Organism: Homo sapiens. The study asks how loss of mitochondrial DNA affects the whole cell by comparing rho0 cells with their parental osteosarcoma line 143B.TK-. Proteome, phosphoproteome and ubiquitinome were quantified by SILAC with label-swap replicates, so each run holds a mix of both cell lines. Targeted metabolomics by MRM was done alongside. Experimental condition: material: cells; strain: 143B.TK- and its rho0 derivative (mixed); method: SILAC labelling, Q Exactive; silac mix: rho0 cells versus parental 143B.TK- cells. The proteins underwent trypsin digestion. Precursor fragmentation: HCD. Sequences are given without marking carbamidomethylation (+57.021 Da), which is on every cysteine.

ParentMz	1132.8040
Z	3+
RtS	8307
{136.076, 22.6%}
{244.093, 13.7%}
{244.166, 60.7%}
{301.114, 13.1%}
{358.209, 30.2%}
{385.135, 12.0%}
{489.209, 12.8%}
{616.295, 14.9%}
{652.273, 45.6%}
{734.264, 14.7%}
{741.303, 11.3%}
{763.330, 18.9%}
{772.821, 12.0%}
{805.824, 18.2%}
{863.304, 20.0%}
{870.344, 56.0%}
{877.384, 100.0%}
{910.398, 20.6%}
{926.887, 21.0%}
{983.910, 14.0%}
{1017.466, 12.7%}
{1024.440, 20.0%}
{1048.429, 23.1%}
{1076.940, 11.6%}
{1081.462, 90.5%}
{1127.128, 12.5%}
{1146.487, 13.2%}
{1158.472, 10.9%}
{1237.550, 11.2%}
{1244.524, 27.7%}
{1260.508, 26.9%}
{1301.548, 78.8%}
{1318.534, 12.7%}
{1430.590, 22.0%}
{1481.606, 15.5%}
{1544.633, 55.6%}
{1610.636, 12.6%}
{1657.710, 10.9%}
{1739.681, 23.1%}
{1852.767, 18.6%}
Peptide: YTSHYPQPGDDGYEEINEGYGNFM[Oxidation]EENPK 0.99
Mods: oxidation on M24; Molecular formula: C148H202N36O55S; Monoisotopic mass: 3395.3837 Da; Explained intensity: 97%; From protein: Solute carrier family 35 member G2 (SLC35G2, Q8TBE7); Location: 26-54; Taxon: Homo sapiens; Order taken from the database: Y1-H4, P6-Q7, P8-D10, D11-G12, P28-K29
Ion assignments:
136.076,Imm-Y
244.093,int NE
244.166,y2
301.114,int NEG
358.209,y3
385.135,int PGDD
489.209,b4
616.295,y5
652.273,b5
741.303,b13²⁺
763.330,y6
772.821,y13²⁺
805.824,b14²⁺
870.344,b15²⁺
877.384,b7
910.398,y7
926.887,b16²⁺
983.910,b17²⁺
1017.466,y9-CH4SO
1024.440,y8
1048.429,b18²⁺
1076.940,b19²⁺
1081.462,y9
1127.128,p-NH3³⁺
1146.487,b10
1158.472,b20²⁺
1237.550,y11-CH4SO
1244.524,y10
1260.508,y22²⁺
1301.548,y11
1318.534,b12
1430.590,y12
1481.606,b13
1544.633,y13
1610.636,b14
1657.710,y14
1739.681,b15
1852.767,b16